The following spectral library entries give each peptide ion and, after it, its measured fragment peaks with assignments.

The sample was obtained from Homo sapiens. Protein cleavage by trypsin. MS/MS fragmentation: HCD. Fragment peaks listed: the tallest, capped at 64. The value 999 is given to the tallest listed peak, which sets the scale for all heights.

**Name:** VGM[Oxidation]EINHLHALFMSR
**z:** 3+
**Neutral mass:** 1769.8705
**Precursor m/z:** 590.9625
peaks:
836.406 (I=999) (y14(2+)), 804.409 (I=901) (y14-CH4SO(2+)), 861.434 (I=727) (y7), 734.377 (I=660) (y12(2+)), 724.375 (I=643) (y6), 110.071 (I=619) (H immonium), 136.075 (I=438), 120.080 (I=429) (F immonium),
653.346 (I=385) (y5), 974.534 (I=374) (y8), 613.314 (I=351) (y10(2+)), 175.119 (I=334) (y1), 669.855 (I=334) (y11(2+)), 129.102 (I=330) (a2), 157.097 (I=323) (b2), 670.373 (I=319),
862.466 (I=318), 1048.602 (I=297), 1046.606 (I=265), 540.266 (I=247) (y4), 807.918 (I=243), 536.616 (I=239), 556.299 (I=232) (y9(2+)), 743.919 (I=232),
775.915 (I=230), 304.135 (I=222) (b3), 959.560 (I=221), 147.113 (I=218), 431.227 (I=218) (y7(2+)), 827.911 (I=208) (y14-NH3(2+)), 205.065 (I=201) (int(GM[Oxidation])), 725.894 (I=189),
252.112 (I=188), 613.826 (I=184), 130.087 (I=182), 795.909 (I=178), 646.383 (I=173), 596.299 (I=167), 759.482 (I=167), 517.609 (I=167),
1112.590 (I=167), 393.192 (I=167) (y3), 1272.661 (I=161), 365.196 (I=161) (int(INH)), 251.152 (I=161) (int(HL)), 557.950 (I=157), 581.819 (I=155), 645.379 (I=152),
1050.605 (I=152), 538.946 (I=151), 1047.591 (I=150), 795.419 (I=147), 569.637 (I=145), 988.279 (I=142), 1226.647 (I=136), 334.110 (I=132),
799.438 (I=130), 214.118 (I=120), 171.113 (I=109), 1395.037 (I=108), 258.968 (I=98), 795.780 (I=98), 731.405 (I=97), 425.719 (I=97)
Chance of being right: 0.99

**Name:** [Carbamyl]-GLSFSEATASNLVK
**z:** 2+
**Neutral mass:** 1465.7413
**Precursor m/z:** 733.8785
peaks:
283.140 (I=999) (b3-H2O), 120.081 (I=532) (F immonium), 214.118 (I=505) (b2), 129.102 (I=378) (y1-H2O), 147.113 (I=289) (y1), 240.134 (I=260), 1019.538 (I=240) (y10), 130.087 (I=219) (y1-NH3),
803.462 (I=218) (y8), 173.128 (I=205) (int(LS-CO)), 207.112 (I=186) (int(SF-CO)), 301.150 (I=177) (b3), 136.075 (I=158), 246.181 (I=136) (y2), 430.208 (I=136) (b4-H2O), 631.374 (I=121) (y6),
175.119 (I=113), 560.336 (I=112) (y5), 186.124 (I=111) (a2), 315.165 (I=110) (int(SNL)), 110.072 (I=102), 201.123 (I=90) (int(LS)), 143.118 (I=86), 692.331 (I=51),
932.495 (I=51) (y9), 183.113 (I=49) (int(LS-H2O)), 785.443 (I=47) (y8-H2O), 130.065 (I=45), 232.139 (I=44), 304.130 (I=44), 228.134 (I=44) (int(NL)), 235.107 (I=43) (int(SF)),
202.082 (I=41) (int(SN)), 119.049 (I=39), 234.066 (I=39), 226.118 (I=38), 288.117 (I=38) (int(SEA)), 359.263 (I=37) (y3), 115.087 (I=37), 1001.535 (I=37) (y10-H2O),
217.081 (I=36) (int(SE)), 569.302 (I=35), 217.099 (I=35) (int(SF-H2O)), 914.480 (I=34) (y9-H2O), 473.309 (I=34) (y4), 487.253 (I=33), 857.426 (I=32), 159.091 (I=31),
698.352 (I=31), 294.179 (I=30), 358.211 (I=29), 710.334 (I=29), 676.830 (I=29), 258.144 (I=28), 402.210 (I=28), 584.291 (I=27),
711.346 (I=27), 869.981 (I=27), 1167.590 (I=27), 855.428 (I=26), 273.160 (I=26) (a3), 372.592 (I=26), 197.127 (I=26), 1004.508 (I=25)
Chance of being right: 0.99

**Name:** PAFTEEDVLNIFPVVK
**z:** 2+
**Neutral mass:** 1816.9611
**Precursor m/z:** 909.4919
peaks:
169.098 (I=999) (b2), 442.304 (I=891) (y4), 141.103 (I=464) (a2), 120.081 (I=464) (F immonium), 316.167 (I=339) (b3), 246.182 (I=317) (y2), 589.373 (I=297) (y5), 197.129 (I=252) (int(PV)),
147.113 (I=170) (y1), 929.586 (I=159) (y8), 790.327 (I=149) (b7), 296.198 (I=146) (int(PVV)), 129.103 (I=138) (y1-H2O), 816.502 (I=137) (y7), 399.203 (I=129) (b4-H2O), 169.134 (I=127) (int(PV-CO)),
417.214 (I=106) (b4), 546.257 (I=103) (b5), 1144.685 (I=99) (y10 isotope), 1273.728 (I=98) (y11 isotope), 130.087 (I=88) (y1-NH3), 889.396 (I=88) (b8), 1143.683 (I=82) (y10), 1503.818 (I=81) (y13 isotope),
675.301 (I=80) (b6), 228.135 (I=79) (int(LN)), 249.124 (I=78) (int(FT)), 1402.771 (I=75) (y12 isotope), 504.320 (I=74), 245.129 (I=73) (int(FP)), 1272.728 (I=72) (y11), 528.246 (I=67) (b5-H2O),
779.448 (I=66), 1028.656 (I=65) (y9), 221.129 (I=62) (int(FT-CO)), 632.379 (I=61), 173.129 (I=60), 231.098 (I=58) (int(TE)), 1230.612 (I=56) (b11 isotope), 1117.526 (I=56) (b10 isotope),
702.462 (I=55) (y6), 1116.525 (I=54) (b10), 344.198 (I=53) (int(FPV)), 1502.816 (I=52) (y13), 228.171 (I=50) (y2-H2O), 360.153 (I=49), 302.151 (I=47), 900.984 (I=47) (precursor-NH3(2+)),
1401.769 (I=46) (y12), 1229.607 (I=44) (b11), 231.115 (I=43) (int(FT-H2O)), 1650.890 (I=43), 217.135 (I=43) (int(FP-CO)), 1002.477 (I=42) (b9), 389.220 (I=42) (a4), 510.237 (I=41),
159.113 (I=40), 270.145 (I=37), 345.251 (I=36) (y3), 187.108 (I=35), 213.088 (I=34) (int(TE-H2O)), 518.264 (I=33) (a5), 772.316 (I=33) (b7-H2O), 201.124 (I=33)
Chance of being right: 0.99